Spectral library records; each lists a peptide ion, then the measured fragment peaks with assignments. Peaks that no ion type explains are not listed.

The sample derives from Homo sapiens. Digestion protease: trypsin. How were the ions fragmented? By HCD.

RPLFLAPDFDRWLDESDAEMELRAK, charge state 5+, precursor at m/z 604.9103
102.0561	19	immonium E
120.0817	81	immonium F
129.1030	20	y1-H2O
130.0871	12	y1-NH3
147.1140	19	y1
157.1346	17	int(LA-CO)
185.1303	10	int(LA)
201.1246	24	y2-NH3
213.0884	21	int(PD)
229.1194	12	int(LD)
314.2047	15	b5^2+
349.7226	20	b6^2+
367.2470	13	b3
374.2137	15	y6^2+
474.2549	21	y8^2+
486.3208	14	a4
487.3364	32	y4
514.3170	83	b4
599.4096	27	a5
616.3813	30	y5
627.4020	100	b5
670.4445	25	a6
698.4378	63	b6
704.3342	24	y17^3+
742.6840	26	y18^3+
747.4223	43	y6
775.0309	87	y19^3+
798.7130	10	y20^3+
876.4707	22	y7
947.5049	12	y8
ID confidence: confident